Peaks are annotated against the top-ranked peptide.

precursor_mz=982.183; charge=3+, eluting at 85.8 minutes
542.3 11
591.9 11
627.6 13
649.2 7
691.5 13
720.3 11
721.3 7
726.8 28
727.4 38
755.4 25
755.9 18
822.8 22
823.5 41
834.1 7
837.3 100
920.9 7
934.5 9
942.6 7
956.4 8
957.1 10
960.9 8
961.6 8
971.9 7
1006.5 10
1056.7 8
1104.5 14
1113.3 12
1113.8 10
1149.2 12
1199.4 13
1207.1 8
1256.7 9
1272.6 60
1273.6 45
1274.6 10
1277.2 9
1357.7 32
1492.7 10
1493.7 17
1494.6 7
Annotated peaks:
649.2,y6
720.3,y7 +A
934.5,y9 +TI
1104.5,y11 +AV
1272.6,y13 +PA
1492.7,y15 +GY
542.3,b8++
591.9,b9++ +V
627.6,b10++ +A
691.5,b11++ +Q
726.8,b12++ +A
755.4,b13++ +G
837.3,b14++ +Y
920.9,b16++ +PA
956.4,b17++ +A
1056.7,b19++ +VT
1113.3,b20++ +I
1199.4,b22++ +AT
1357.7,b25++ +NMA
1207.1,y25-H2O++
942.6,a7
1273.6,y13 13C
Match: [TMT6plex]-FHANEAAIVAQAGYPAAVTIATNMAGR, very strong
PTMs: a TMT 6/10/11-plex tag on the N-terminus
Chemical formula: C127[13C]4H207N36[15N]O38S
Calculated mass: 2943.5228 Da
Explained intensity: 64%
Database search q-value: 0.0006
Protein match: Protein translocase subunit SecA (secA, Q8X996)
Position in protein: 483-509
Organism: Escherichia coli
Stretches of unproven order: F1-I8, P15-A16, N23-A25, G26-R27

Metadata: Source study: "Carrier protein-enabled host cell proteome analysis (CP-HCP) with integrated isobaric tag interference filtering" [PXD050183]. The sample was sourced from Escherichia coli. The study tests how a high-abundance recombinant protein (BSA) interferes with quantification of E. coli host cell proteins in TMT-multiplexed carrier-proteome experiments. It compares MS2 and MS3 (SPS with real-time search) acquisition methods and introduces an interference detection channel to flag co-isolation and co-fragmentation. The proteins underwent trypsin digestion. Recorded with CID fragmentation (instrument: Orbitrap Fusion). Fragment m/z values are accurate only to about 0.5.